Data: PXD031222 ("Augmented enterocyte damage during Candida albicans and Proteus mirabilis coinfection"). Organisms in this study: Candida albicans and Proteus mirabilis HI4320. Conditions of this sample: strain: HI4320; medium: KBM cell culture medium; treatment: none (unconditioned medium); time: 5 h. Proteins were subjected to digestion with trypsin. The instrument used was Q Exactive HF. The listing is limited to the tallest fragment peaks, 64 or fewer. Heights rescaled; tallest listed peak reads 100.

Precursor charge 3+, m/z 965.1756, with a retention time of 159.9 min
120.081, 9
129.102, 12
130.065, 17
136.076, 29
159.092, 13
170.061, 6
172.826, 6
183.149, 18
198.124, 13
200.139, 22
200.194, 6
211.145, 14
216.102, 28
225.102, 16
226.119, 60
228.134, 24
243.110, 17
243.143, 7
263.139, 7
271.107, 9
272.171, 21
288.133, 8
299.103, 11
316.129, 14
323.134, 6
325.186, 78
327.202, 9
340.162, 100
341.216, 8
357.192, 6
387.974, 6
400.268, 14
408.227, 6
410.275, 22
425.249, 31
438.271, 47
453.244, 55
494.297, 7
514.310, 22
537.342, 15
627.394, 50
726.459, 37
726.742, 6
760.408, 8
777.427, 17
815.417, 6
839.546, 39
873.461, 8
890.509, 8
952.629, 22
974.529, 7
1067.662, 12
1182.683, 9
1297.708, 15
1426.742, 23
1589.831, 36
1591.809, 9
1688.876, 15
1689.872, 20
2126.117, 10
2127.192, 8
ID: WEPQNIPLNIVYEDDDILVINKPR [0.99]
Calculated monoisotopic mass: 2892.5022 Da | Error: +1.0 ppm | Cleavages seen: 14 of 23 | Neutral mass: 2892.505 Da | Residues whose order the peaks leave open: W1-E2, P3-I10, P23-R24
Fragment annotation: [(136.076, "immonium Y"), (159.092, "immonium W"), (272.171, "y2+"), (288.133, "a2+"), (316.129, "b2+"), (325.186, "int. NIP"), (327.202, "int. NIV"), (340.162, "int. PQN"), (341.216, "int. LNI"), (400.268, "y3+"), (438.271, "int. NIPL"), (453.244, "int. PQNI"), (514.310, "y4+"), (537.342, "int. PLNIV"), (627.394, "y5+"), (726.459, "y6+"), (839.546, "y7+"), (952.629, "y8+"), (1067.662, "y9+"), (1182.683, "y10+"), (1297.708, "y11+"), (1426.742, "y12+"), (1589.831, "y13+"), (1688.876, "y14+"), (1689.872, "y14+ isotope")]